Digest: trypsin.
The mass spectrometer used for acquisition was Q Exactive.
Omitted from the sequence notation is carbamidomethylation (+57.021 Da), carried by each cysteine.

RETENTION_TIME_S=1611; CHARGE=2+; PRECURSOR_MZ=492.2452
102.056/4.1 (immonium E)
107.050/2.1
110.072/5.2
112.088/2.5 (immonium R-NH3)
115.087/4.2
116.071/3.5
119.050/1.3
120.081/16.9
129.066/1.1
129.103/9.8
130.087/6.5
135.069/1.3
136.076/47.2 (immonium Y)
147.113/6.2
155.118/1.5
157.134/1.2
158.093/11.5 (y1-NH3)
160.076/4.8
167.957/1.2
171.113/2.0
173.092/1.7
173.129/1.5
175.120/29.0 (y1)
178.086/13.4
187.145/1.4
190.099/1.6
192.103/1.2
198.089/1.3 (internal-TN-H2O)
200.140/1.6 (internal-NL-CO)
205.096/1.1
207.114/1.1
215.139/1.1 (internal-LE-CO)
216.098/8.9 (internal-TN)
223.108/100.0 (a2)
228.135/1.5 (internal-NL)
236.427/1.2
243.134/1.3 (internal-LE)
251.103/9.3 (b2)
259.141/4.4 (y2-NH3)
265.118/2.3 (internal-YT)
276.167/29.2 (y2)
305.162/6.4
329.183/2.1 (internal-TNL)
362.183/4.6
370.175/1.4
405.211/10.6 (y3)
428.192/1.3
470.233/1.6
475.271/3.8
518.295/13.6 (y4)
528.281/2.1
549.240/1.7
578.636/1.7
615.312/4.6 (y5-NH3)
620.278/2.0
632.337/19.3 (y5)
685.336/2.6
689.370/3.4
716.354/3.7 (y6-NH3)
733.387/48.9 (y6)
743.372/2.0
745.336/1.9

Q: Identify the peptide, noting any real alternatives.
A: SYTNLETR
Conf.: very high

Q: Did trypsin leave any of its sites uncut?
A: Missed cleavages: none.